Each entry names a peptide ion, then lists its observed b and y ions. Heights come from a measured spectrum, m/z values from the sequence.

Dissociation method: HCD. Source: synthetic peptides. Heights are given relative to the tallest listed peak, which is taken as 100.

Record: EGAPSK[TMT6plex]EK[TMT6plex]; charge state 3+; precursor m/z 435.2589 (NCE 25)
* 187.071; 12 (b2)
* 258.108; 5 (b3)
* 376.276; 19 (y1)
* 400.229; 7 (b6^2)
* 431.792; 18 (y3^2)
* 475.308; 39 (y4^2)
* 505.318; 16 (y2)
* 523.834; 100 (y5^2)
* 559.353; 4 (y6^2)
* 587.863; 5 (y7^2)

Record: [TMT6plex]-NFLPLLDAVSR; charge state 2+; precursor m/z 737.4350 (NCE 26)
* 175.119; 15 (y1)
* 262.151; 3 (y2)
* 344.213; 20 (b1)
* 361.219; 2 (y3)
* 432.257; 100 (y4)
* 491.282; 28 (b2)
* 492.298; 6 (y9^2)
* 547.283; 4 (y5)
* 604.366; 74 (b3)
* 660.367; 3 (y6)
* 773.452; 3 (y7)
* 814.502; 8 (b5)
* 870.504; 56 (y8)
* 927.586; 6 (b6)
* 983.588; 15 (y9)
* 1042.613; 58 (b7)
* 1113.651; 6 (b8)
* 1130.657; 13 (y10)
* 1299.751; 6 (b10)

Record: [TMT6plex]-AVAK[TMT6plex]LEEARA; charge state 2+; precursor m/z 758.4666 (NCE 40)
* 246.156; 48 (y2)
* 301.207; 94 (b1)
* 317.193; 100 (y3)
* 400.276; 44 (b2)
* 446.236; 41 (y4)
* 471.313; 31 (b3)
* 523.314; 3 (y7^2)
* 535.852; 27 (b6^2)
* 558.832; 5 (y8^2)
* 575.278; 9 (y5)
* 600.374; 34 (b7^2)
* 608.367; 11 (y9^2)
* 635.892; 14 (b8^2)
* 688.362; 10 (y6)
* 713.943; 27 (b9^2)
* 828.571; 19 (b4)
* 941.655; 5 (b5)
* 1045.620; 29 (y7)
* 1070.697; 13 (b6)
* 1116.657; 18 (y8)
* 1199.740; 13 (b7)
* 1215.726; 20 (y9)

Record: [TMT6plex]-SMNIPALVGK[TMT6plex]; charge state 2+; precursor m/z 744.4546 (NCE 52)
* 317.202; 100 (b1)
* 376.276; 12 (y1)
* 433.297; 27 (y2)
* 448.243; 60 (b2)
* 532.366; 10 (y3)
* 562.286; 77 (b3)
* 645.450; 3 (y4)
* 675.370; 9 (b4)
* 716.487; 2 (y5)
* 772.422; 2 (b5)
* 813.540; 2 (y6)
* 843.460; 2 (b6)

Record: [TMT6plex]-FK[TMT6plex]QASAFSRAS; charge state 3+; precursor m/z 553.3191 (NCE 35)
* 106.050; 12 (y1)
* 177.087; 9 (y2)
* 367.752; 29 (b2^2)
* 377.239; 16 (b1)
* 431.781; 41 (b3^2)
* 467.300; 43 (b4^2)
* 510.816; 38 (b5^2)
* 546.334; 100 (b6^2)
* 567.289; 9 (y5)
* 619.869; 59 (b7^2)
* 638.326; 14 (y6)
* 641.359; 46 (y10^2)
* 663.385; 38 (b8^2)
* 725.358; 32 (y7)
* 796.395; 16 (y8)
* 924.453; 14 (y9)

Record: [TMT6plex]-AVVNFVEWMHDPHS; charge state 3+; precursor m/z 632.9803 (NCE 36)
* 243.109; 22 (y2)
* 296.627; 3 (y5^2)
* 301.207; 8 (b1)
* 340.162; 65 (y3)
* 362.148; 2 (y6^2)
* 400.276; 27 (b2)
* 455.188; 10 (y4)
* 499.344; 27 (b3)
* 569.243; 1 (y9^2)
* 592.247; 16 (y5)
* 613.387; 100 (b4)
* 721.876; 2 (b10^2)
* 723.288; 8 (y6)
* 760.456; 66 (b5)
* 779.390; 18 (b11^2)
* 859.524; 16 (b6)
* 909.367; 8 (y7)
* 988.567; 35 (b7)
* 1038.410; 8 (y8)
* 1137.478; 1 (y9)
* 1174.646; 5 (b8)
* 1305.686; 2 (b9)

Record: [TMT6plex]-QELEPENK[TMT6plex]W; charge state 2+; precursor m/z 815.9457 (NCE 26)
* 358.229; 19 (b1)
* 487.271; 30 (b2)
* 562.355; 7 (y2)
* 600.355; 24 (b3)
* 676.398; 16 (y3)
* 713.901; 44 (b8^2)
* 729.398; 87 (b4)
* 805.441; 3 (y4)
* 902.493; 100 (y5)
* 955.493; 13 (b6)
* 1031.536; 25 (y6)
* 1069.536; 7 (b7)
* 1144.620; 24 (y7)
* 1273.663; 22 (y8)

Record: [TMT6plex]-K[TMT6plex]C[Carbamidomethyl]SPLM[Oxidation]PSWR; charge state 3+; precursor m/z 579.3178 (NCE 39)
* 175.119; 75 (y1)
* 273.145; 3 (y4^2)
* 294.218; 20 (b1^2)
* 361.198; 11 (y2)
* 374.233; 27 (b2^2)
* 417.749; 83 (b3^2)
* 448.230; 4 (y3)
* 466.275; 6 (b4^2)
* 522.817; 100 (b5^2)
* 545.283; 45 (y4)
* 587.428; 6 (b1)
* 596.335; 20 (b6^2)
* 688.378; 3 (b8^2)
* 692.318; 3 (y5)
* 781.417; 3 (b9^2)
* 834.491; 3 (b3)
* 1044.628; 4 (b5)

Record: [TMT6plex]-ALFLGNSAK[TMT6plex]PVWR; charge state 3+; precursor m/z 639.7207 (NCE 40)
* 175.119; 100 (y1)
* 301.207; 95 (b1)
* 361.198; 15 (y2)
* 414.291; 91 (b2)
* 457.792; 6 (y5^2)
* 460.267; 5 (y3)
* 493.311; 6 (y6^2)
* 536.827; 9 (y7^2)
* 557.319; 65 (y4)
* 561.360; 98 (b3)
* 593.848; 5 (y8^2)
* 622.359; 19 (y9^2)
* 674.444; 33 (b4)
* 678.901; 19 (y10^2)
* 680.921; 43 (b9^2)
* 729.448; 6 (b10^2)
* 731.465; 33 (b5)
* 752.435; 22 (y11^2)
* 778.982; 13 (b11^2)
* 808.977; 14 (y12^2)
* 845.508; 23 (b6)
* 914.577; 13 (y5)
* 932.540; 14 (b7)
* 985.614; 12 (y6)
* 1003.577; 15 (b8)
* 1072.646; 11 (y7)
* 1186.689; 11 (y8)
* 1243.711; 44 (y9)
* 1356.795; 18 (y10)
* 1503.863; 8 (y11)

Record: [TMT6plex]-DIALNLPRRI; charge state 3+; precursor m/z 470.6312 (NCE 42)
* 271.182; 8 (y4^2)
* 288.203; 9 (y2)
* 345.197; 55 (b1)
* 384.746; 6 (y6^2)
* 458.281; 67 (b2)
* 476.806; 29 (y8^2)
* 529.318; 100 (b3)
* 533.348; 14 (y9^2)
* 541.357; 7 (y4)
* 642.402; 32 (b4)
* 756.445; 29 (b5)
* 952.605; 3 (y8)